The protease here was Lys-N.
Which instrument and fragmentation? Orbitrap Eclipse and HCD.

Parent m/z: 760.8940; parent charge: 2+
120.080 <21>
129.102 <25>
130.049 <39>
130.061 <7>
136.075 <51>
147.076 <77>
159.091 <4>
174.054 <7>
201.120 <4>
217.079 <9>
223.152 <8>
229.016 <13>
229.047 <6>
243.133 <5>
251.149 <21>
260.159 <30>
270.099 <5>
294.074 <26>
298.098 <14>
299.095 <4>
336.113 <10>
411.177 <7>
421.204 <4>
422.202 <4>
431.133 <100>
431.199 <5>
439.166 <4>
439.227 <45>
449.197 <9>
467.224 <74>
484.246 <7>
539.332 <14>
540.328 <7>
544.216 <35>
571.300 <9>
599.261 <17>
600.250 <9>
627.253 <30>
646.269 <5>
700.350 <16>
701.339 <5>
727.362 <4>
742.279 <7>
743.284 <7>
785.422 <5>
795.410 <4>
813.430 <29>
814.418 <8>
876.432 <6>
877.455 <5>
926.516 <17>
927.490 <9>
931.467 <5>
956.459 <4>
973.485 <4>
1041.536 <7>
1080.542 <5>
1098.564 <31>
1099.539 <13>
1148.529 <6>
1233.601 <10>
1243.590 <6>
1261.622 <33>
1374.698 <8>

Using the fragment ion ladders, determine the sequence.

From precursor m/z 760.8940 and charge 2+, the neutral mass comes to 1519.773 Da.

b series, read from the N-terminus, beginning at a proton (1.007):
b? 571.300: +570.293 = unidentified residues
b? 700.350: +129.050 = E
b? 813.430: +113.080 = L/I
b? 926.516: +113.086 = L/I
b? 1041.536: +115.020 = possibly D
b? 1098.564: +57.028 = G
b? 1261.622: +163.058 = Y
b? 1374.698: +113.076 = L/I
Beyond the last b ion, up to the whole peptide (MH+, less water): 128.07 = Q

Reading, N- to C-terminus: [570.293]ELL[115.020]GYLQ (unresolved stretches are given as masses). L stands for leucine or isoleucine, which have the same mass.

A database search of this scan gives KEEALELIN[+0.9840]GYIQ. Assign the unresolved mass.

570.293 Da is KEEAL, whose residues add up to 570.301.
115.020 Da is N[+0.9840], whose residues add up to 115.027.
Its calculated mass is 1519.777 Da, and the precursor gives 1519.773.

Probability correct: 99%
Peaks accounted for: {"147.076": "y1+", "136.075": "Y immonium", "130.049": "y1-NH3+", "1261.622": "b11+", "1098.564": "b10+", "260.159": "y2+", "813.430": "b7+", "926.516": "b8+", "700.350": "b6+", "449.197": "internal IN[+0.9840]GY", "571.300": "b5+", "1374.698": "b12+", "1041.536": "b9+", "1080.542": "b10-H2O+", "243.133": "y2-NH3+", "795.410": "b7-H2O+"}